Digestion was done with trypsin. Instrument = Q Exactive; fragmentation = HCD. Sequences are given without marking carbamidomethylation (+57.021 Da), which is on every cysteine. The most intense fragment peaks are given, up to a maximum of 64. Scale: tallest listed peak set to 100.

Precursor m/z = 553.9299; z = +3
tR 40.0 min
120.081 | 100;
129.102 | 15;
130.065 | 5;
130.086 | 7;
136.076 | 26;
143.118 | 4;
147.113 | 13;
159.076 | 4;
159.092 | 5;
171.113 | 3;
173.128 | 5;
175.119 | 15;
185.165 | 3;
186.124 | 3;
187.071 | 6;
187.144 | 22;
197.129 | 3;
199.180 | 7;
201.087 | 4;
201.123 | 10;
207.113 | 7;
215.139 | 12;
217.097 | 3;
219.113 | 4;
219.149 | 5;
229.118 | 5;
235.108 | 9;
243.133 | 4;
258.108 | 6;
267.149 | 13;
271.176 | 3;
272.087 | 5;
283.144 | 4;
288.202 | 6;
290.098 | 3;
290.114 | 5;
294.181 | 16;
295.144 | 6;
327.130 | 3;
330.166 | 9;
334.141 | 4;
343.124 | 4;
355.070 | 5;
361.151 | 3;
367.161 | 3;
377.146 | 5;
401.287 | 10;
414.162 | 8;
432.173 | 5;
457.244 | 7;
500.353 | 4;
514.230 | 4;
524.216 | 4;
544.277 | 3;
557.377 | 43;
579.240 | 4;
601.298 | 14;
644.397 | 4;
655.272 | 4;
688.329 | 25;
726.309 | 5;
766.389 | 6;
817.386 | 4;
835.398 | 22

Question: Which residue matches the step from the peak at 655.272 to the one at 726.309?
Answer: The observed gap, 71.037, agrees with the residue mass of alanine (A), 71.037.

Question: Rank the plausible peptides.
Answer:
#1 FFSSDAAVFSGSYFK 99%

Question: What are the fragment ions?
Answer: imm(F) = 120.081, imm(Y) = 136.076, y6 = 688.329, y7 = 835.398, y2 = 294.181, y1-H2O = 129.102, y5 = 601.298, y1 = 147.113, a2 = 267.149, internal FS = 235.108, y1-NH3 = 130.086, internal FS-CO = 207.113, y3 = 457.244, internal DAA = 258.108, internal DA = 187.071, b2 = 295.144, internal SSD-H2O = 272.087, b7 = 726.309, internal DA-CO = 159.076, internal AV-CO = 143.118, y7-H2O = 817.386, b6 = 655.272, internal SSD = 290.098, internal FS-H2O = 217.097, y4 = 544.277, internal AV = 171.113

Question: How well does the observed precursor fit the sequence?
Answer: The deviation from the calculated m/z of 553.9278 is +3.7 ppm.

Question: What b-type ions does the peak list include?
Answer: b2, b6 and b7.